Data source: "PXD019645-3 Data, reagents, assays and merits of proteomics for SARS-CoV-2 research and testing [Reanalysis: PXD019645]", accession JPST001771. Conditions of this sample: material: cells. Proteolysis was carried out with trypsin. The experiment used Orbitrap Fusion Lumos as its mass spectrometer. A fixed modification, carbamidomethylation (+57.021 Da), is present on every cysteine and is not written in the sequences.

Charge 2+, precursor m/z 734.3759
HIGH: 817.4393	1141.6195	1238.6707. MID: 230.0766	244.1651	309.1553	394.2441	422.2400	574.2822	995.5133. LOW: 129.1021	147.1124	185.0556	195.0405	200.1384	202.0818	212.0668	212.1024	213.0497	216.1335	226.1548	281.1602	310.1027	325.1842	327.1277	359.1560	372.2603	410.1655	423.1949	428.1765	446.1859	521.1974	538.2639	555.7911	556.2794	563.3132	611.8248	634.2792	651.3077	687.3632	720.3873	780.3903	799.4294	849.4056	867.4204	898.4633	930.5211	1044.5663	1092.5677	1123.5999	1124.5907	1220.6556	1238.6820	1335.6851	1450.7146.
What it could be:
1) DNPPNIPSSSSKPK 0.99
Molecular formula: C62H102N18O23
Cleavages seen: 9 of 13
Neutral mass: 1466.737 Da
Order taken from the database: D1-N2
Annotation: 129.1021 = y1-H2O+; 147.1124 = y1+; 202.0818 = a2+; 212.0668 = b2-H2O+; 212.1024 = int. NP; 213.0497 = b2-NH3+; 216.1335 = int. SK; 226.1548 = y2-H2O+; 230.0766 = b2+; 244.1651 = y2+; 309.1553 = int. NPP; 310.1027 = b3-NH3+; 325.1842 = int. PNI; 327.1277 = b3+; 359.1560 = int. PSSS; 372.2603 = y3+; 422.2400 = int. PPNI; 423.1949 = int. NPPN; 446.1859 = int. PSSSS; 521.1974 = b5-NH3+; 574.2822 = int. PSSSSK; 634.2792 = b6-NH3+; 651.3077 = b6+; 720.3873 = y7+; 799.4294 = y8-H2O+; 817.4393 = y8+; 930.5211 = y9+; 1044.5663 = y10+; 1123.5999 = y11-H2O+; 1124.5907 = y11-NH3+; 1141.6195 = y11+; 1220.6556 = y12-H2O+; 1238.6707 = y12+; 1335.6851 = y13-NH3+